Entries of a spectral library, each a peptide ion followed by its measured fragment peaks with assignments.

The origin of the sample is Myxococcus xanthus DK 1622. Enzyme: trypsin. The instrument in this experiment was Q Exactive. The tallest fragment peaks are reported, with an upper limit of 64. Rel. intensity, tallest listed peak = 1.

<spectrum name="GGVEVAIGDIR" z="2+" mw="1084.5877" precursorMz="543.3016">
<mz>84.045 84.082 86.097 87.056 90.056 101.071 102.055 110.072 120.081 129.103 136.076 147.113 157.097 157.134 169.098 173.128 175.119 183.113 185.129 185.165 186.124 197.130 200.139 201.124 213.161 214.119 227.188 228.135 229.118 229.155 242.138 243.142 243.170 244.094 256.154 268.166 275.080 282.142 283.169 285.192 286.140 288.203 293.186 294.185 296.149 297.188 298.140 300.156 315.165 325.150 343.161 392.259 396.188 403.228 414.195 443.223 460.252 513.268 535.298 573.336 644.373 743.441 854.472 872.483</mz>
<i>0.06 0.08 0.59 0.04 0.17 0.10 0.11 0.08 0.10 0.14 0.13 0.08 0.06 0.03 0.08 0.02 0.19 0.06 0.03 0.08 0.16 0.04 0.07 0.14 0.03 0.39 0.06 0.07 0.18 0.07 0.12 0.12 0.06 0.03 0.03 0.03 0.03 0.02 0.04 0.02 0.04 1.00 0.60 0.06 0.04 0.04 0.03 0.02 0.12 0.07 0.23 0.03 0.02 0.06 0.06 0.02 0.29 0.03 0.03 0.26 0.71 0.40 0.06 0.24</i>
<annotation>"E-H2O immonium" "" "L/I immonium" "a2" "" "" "E immonium" "" "" "internal GV-CO" "" "" "internal GV" "internal AI-CO" "" "" "y1" "" "internal AI" "" "a3" "" "" "internal VE-CO" "" "b3" "" "" "internal VE" "" "" "" "" "" "" "" "" "internal EVA-H2O" "" "" "internal GVE" "y2" "" "" "" "" "" "internal EVA" "a4" "b4-H2O" "b4" "" "" "y3" "" "y4-NH3" "y4" "b6" "" "y5" "y6" "y7" "y8-H2O" "y8"</annotation>
</spectrum>
Estimated confidence: firm, 99%

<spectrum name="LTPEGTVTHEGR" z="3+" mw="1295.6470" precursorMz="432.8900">
<mz>101.071 102.056 104.053 110.072 112.088 115.087 120.081 125.108 129.102 130.087 136.076 141.102 142.123 143.118 147.113 152.107 158.092 159.077 159.092 169.134 171.113 173.129 175.119 181.097 186.124 187.091 187.144 199.108 201.123 215.139 217.136 227.103 232.141 235.094 240.134 246.158 249.624 284.124 300.148 319.171 347.163 361.183 361.512 367.164 404.189 428.717 484.236 493.238 498.241 502.262 532.327 541.765 556.324 596.274 599.290 603.308 620.322 662.345 663.349 693.326 698.360 734.355 856.425 985.469</mz>
<i>0.21 0.15 0.31 0.52 0.10 0.11 0.30 0.13 0.88 0.16 0.31 0.17 0.53 0.28 0.26 0.24 0.24 0.11 0.14 0.29 0.13 1.00 0.77 0.14 0.12 0.15 0.88 0.77 0.39 0.44 0.16 0.49 0.36 0.13 0.15 0.10 0.18 0.15 0.19 0.10 0.19 0.35 0.81 0.10 0.13 0.48 0.35 0.31 0.41 0.16 0.11 0.44 0.12 0.10 0.57 0.15 0.11 0.21 0.58 0.09 0.23 0.10 0.53 0.23</i>
<annotation>"" "E immonium" "" "H immonium" "R-NH3 immonium" "" "" "" "" "" "" "" "" "" "" "" "y1-NH3" "" "" "" "" "" "y1" "y3++" "" "" "a2" "" "" "b2" "" "" "y2" "" "" "" "y4++" "internal PEG" "y5++" "" "" "y3" "y10+++" "" "" "y8++" "y9-H2O++" "y9++" "y4" "" "" "y10++" "" "" "y5" "" "" "" "" "" "" "" "y8" "y9"</annotation>
</spectrum>
Estimated confidence: firm, 99%

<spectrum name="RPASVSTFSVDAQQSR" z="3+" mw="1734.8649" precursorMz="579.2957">
<mz>120.081 129.103 136.076 142.123 159.113 173.129 175.119 183.113 185.165 187.108 187.144 197.128 201.124 213.160 215.139 225.098 230.078 233.129 243.134 247.108 312.178 390.211 422.240 424.705 441.221 462.271 476.270 477.241 511.297 518.271 567.271 588.290 589.304 591.295 598.332 605.300 617.362 671.382 675.380 681.370 699.378 704.332 746.409 751.353 754.357 761.366 768.364 803.402 811.898 817.441 818.457 820.439 843.468 846.445 848.406 890.433 897.402 915.470 919.439 933.484 946.484 957.510 996.481 1133.533</mz>
<i>0.75 0.11 0.23 0.13 0.14 0.09 0.50 0.08 0.44 0.09 0.46 0.10 0.09 0.22 0.63 0.07 0.11 0.12 0.24 0.07 0.32 0.11 0.16 0.19 0.12 0.09 0.08 0.09 0.10 0.16 0.17 0.27 0.41 0.08 0.10 0.08 0.07 0.08 0.11 0.19 0.33 0.65 0.15 0.26 0.10 0.20 0.15 0.21 0.12 0.15 0.08 0.09 0.34 0.14 1.00 0.27 0.32 0.20 0.10 0.14 0.23 0.09 0.26 0.08</i>
<annotation>"F immonium" "" "" "" "" "" "y1" "" "" "" "" "" "" "" "" "" "" "" "" "" "" "y3" "" "" "" "" "" "" "b5" "y4" "" "" "y5" "" "b6" "" "" "a7" "" "b7-H2O" "b7" "y6" "" "" "" "" "" "y7" "" "" "a8" "" "" "b8" "" "y8" "" "b9-H2O" "" "b9" "" "" "" ""</annotation>
</spectrum>
Estimated confidence: firm, 99%